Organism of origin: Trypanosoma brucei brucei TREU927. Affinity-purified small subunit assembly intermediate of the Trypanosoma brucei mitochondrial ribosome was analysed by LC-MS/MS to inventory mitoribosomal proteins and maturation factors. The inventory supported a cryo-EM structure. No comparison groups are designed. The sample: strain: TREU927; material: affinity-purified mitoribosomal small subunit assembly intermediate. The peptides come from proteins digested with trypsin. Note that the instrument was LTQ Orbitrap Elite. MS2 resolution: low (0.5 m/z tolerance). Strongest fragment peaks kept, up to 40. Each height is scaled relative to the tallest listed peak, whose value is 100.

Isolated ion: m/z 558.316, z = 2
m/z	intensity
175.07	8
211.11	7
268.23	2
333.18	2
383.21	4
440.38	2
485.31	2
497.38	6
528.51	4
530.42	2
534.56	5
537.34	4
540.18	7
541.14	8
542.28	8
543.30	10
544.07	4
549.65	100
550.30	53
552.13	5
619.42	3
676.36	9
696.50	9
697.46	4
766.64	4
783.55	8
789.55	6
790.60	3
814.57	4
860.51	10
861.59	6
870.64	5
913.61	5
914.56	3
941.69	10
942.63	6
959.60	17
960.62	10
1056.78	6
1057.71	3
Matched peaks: 549.65 precursor-H2O^2, 959.60 y10, 860.51 y9, 941.69 b10, 960.62 y10 M+1, 696.50 b7, 676.36 y7, 175.07 y1, 783.55 b8, 861.59 y9 M+1, 497.38 b5, 789.55 y8, 870.64 b9, 913.61 a10, 697.46 b7 M+1, 766.64 b8-NH3, 619.42 y6, 790.60 y8 M+1, 440.38 b4, 333.18 y3, 530.42 y5-H2O
Peptide: RVALGAQSSAR
Confidence: 99%
Modified residues: none
Chemical formula: C45H82N18O15
Explained intensity: 61%
Cleavages seen: 9 of 10
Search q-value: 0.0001
Protein match: Uncharacterized protein (Tb09.211.0950, Q38E61)
Species: Trypanosoma brucei
Order not shown by the fragments: A6-Q7